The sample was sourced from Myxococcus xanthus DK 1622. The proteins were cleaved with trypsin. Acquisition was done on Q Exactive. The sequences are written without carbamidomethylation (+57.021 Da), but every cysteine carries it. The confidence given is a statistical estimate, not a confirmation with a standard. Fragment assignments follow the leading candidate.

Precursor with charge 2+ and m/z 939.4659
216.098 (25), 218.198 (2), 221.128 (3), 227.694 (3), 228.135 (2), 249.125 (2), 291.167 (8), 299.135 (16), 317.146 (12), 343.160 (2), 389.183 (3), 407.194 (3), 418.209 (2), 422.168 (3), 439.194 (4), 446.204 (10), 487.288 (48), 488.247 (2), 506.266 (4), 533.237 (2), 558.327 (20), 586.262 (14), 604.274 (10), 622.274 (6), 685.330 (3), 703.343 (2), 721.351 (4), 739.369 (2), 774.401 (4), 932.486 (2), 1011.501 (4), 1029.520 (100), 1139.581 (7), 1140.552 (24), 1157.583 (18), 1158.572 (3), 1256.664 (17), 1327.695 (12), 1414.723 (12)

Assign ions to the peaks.
| m/z | ion |
|---|---|
| 291.167 | y3+ |
| 487.288 | y5+ |
| 558.327 | y6+ |
| 774.401 | y8+ |
| 1029.520 | y11+ |
| 1157.583 | y12+ |
| 1256.664 | y13+ |
| 1327.695 | y14+ |
| 1414.723 | y15+ |
| 216.098 | b2+ |
| 317.146 | b3+ |
| 721.351 | b7+ |
| 1011.501 | y11-H2O+ |
| 506.266 | y11-H2O++ |
| 1139.581 | y12-H2O+ |
| 1140.552 | y12-NH3+ |
| 299.135 | b3-H2O+ |
| 446.204 | b4-H2O+ |
| 533.237 | b5-H2O+ |
| 604.274 | b6-H2O+ |
| 703.343 | b7-H2O+ |
| 221.128 | int TF-CO |
| 228.135 | int VQ |
| 249.125 | int TF |
| 343.160 | int PSAS |
| 407.194 | int TFSA |

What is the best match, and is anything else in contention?
SQTFSAVQPSASEAPVGSK (confidence 0.99)

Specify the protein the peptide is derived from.
Zinc finger/thioredoxin putative domain-containing protein (MXAN_3468, Q1D6Q8), residues 345 to 363.

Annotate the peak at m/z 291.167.
That's y3+ at m/z 291.167, in other words the last 3 residues (GSK), charge 1+.

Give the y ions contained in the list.
y3, y5, y6, y8, y11, y12, y13, y14 and y15.